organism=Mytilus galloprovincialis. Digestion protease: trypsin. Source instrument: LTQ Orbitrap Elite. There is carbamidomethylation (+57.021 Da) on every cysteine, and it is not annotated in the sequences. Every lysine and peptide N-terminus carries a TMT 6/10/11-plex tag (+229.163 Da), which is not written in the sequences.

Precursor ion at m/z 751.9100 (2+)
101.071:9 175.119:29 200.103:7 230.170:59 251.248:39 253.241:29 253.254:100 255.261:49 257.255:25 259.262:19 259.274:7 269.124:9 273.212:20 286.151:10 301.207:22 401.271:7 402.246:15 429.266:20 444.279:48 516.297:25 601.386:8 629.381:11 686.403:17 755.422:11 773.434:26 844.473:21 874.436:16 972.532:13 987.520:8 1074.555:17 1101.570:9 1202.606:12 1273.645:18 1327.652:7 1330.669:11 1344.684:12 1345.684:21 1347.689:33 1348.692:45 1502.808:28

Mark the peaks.
175.119  y1 +R
402.246  y3 +VQ
874.436  y8
987.520  y9 +L
1074.555  y10 +S
1202.606  y11 +Q
301.207  b1 +A
429.266  b2 +Q
516.297  b3 +S
629.381  b4 +L
686.403  b5 +G
773.434  b6 +S
844.473  b7 +A
972.532  b8 +Q
1101.570  b9 +E
286.151  y2-NH3
755.422  b6-H2O
273.212  a1
401.271  a2
601.386  a4
1502.808  prec
101.071  Imm-Q
230.170  tag ion

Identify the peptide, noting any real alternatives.
AQSLGSAQEVQR
Est. probability: 0.99

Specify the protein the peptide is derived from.
Spectrin alpha (MGAL_10B045158, A0A8B6D810), residues 1185 to 1196.

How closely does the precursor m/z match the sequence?
The calculated m/z equals 751.9099; accordingly, the error equals +0.2 ppm.

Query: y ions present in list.
y1, y3, y8, y9, y10 and y11.

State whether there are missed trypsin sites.
Missed sites: 0.